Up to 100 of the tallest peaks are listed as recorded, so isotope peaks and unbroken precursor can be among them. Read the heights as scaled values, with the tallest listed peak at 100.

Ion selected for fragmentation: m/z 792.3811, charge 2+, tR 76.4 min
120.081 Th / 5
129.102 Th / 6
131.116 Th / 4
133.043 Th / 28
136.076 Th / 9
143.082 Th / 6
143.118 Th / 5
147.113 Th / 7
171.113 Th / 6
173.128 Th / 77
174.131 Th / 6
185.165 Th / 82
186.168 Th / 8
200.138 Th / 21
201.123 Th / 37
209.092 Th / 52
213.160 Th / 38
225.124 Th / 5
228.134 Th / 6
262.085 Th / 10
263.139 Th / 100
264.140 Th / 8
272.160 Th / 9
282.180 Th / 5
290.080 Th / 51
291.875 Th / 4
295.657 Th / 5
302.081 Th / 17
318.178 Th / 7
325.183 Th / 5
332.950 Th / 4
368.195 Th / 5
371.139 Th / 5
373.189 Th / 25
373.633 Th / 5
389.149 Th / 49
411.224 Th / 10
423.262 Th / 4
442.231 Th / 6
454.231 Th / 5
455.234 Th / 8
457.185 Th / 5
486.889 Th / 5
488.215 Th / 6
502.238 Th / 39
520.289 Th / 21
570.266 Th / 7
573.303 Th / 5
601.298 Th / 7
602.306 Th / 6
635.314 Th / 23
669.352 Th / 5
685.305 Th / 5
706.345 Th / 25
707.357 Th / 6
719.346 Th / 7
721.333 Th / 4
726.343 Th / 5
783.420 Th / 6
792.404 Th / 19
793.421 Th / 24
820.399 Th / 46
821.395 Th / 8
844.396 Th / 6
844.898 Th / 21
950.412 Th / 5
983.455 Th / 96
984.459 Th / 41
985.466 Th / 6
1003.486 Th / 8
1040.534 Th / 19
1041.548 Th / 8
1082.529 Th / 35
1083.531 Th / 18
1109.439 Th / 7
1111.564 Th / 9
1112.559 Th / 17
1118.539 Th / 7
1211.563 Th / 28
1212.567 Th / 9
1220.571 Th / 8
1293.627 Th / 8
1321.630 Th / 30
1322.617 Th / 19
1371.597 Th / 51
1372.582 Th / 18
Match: VIC(+57.02)EVYNADRTPF (confidence 0.99)
Elemental formula: C70H106N18O22S | Monoisotopic mass: 1582.7450 Da | Precursor error: +1.7 ppm | Matched intensity: 61% | Bonds covered: 10 of 12 | Species: Liquorilactobacillus hordei | Measured neutral mass: 1582.748 Da | Cleavage: one end was not made by the enzyme | Order not shown by the fragments: V1-I2, P12-F13
Ion assignments: 263.139 (y2 +PF); 520.289 (y4 +RT); 635.314 (y5 +D); 706.345 (y6 +A); 820.399 (y7 +N); 983.455 (y8 +Y); 1082.529 (y9 +V); 1211.563 (y10 +E); 1371.597 (y11 +C(+57.02)); 213.160 (b2 +VI); 373.189 (b3 +C(+57.02)); 502.238 (b4 +E); 601.298 (b5 +V); 1220.571 (b10); 1321.630 (b11 +T); 185.165 (a2); 573.303 (a5); 1293.627 (a11); 262.085 (int(C(+57.02)E-28)); 290.080 (int(C(+57.02)E)); 371.139 (int(C(+57.02)EV-18)); 389.149 (int(C(+57.02)EV)); 120.081 (imm. F); 133.043 (imm. C(cam)); 136.076 (imm. Y); 186.168 (a2 M+1); 264.140 (y2 M+1); 602.306 (b5 M+1); 821.395 (y7 M+1); 984.459 (y8 M+1); 985.466 (y8 M+2); 1083.531 (y9 M+1); 1212.567 (y10 M+1)

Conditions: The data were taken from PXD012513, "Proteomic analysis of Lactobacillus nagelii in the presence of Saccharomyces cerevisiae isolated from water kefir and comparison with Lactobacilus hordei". Sample details: organism: Liquorilactobacillus hordei; strain: TMW 1.1822; material: whole culture cells; treatment: none (single culture); time: 10 hour; medium: water kefir medium. Proteins were subjected to digestion with trypsin. Data were collected with HCD fragmentation on Q Exactive HF.